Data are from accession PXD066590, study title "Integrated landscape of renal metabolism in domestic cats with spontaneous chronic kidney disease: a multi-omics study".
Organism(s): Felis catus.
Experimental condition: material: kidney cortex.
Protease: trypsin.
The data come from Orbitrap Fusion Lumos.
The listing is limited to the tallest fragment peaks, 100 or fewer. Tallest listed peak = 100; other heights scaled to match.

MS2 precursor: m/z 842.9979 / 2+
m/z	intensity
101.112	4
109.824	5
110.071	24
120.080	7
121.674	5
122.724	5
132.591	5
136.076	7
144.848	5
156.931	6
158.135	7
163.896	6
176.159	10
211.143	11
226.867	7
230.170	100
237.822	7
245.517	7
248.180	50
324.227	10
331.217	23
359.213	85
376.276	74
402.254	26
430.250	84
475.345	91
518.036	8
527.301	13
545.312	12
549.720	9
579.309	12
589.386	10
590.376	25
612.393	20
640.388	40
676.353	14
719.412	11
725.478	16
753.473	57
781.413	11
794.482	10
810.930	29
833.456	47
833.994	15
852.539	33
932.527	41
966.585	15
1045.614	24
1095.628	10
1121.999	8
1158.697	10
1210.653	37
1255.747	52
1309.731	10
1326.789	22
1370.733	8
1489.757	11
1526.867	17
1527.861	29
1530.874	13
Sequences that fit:
#1 [+229.1629]-EAPLLVNEDVK[+229.1629], probability 0.99
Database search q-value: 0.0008
Protein match: Dolichyl-diphosphooligosaccharide--protein glycosyltransferase subunit 1 (RPN1, A0ABI7X044)
Organism: Felis catus
Order not shown by the fragments: none
Interpreted peaks:
- y1, 376.28
- y2, 475.35
- y3, 590.38
- y4, 719.41
- y5, 833.46
- y6, 932.53
- y7, 1045.61
- y8, 1158.70
- y9, 1255.75
- y10, 1326.79
- b1, 359.21
- b2, 430.25
- b3, 527.30
- b4, 640.39
- b5, 753.47
- b6, 852.54
- b7, 966.59
- b8, 1095.63
- b9, 1210.65
- b10, 1309.73
- a1, 331.22
- a2, 402.25
- a4, 612.39
- a5, 725.48
- precursor-H2O(2+), 833.99
- int(PL), 211.14
- int(PLL), 324.23
- tag ion, 230.17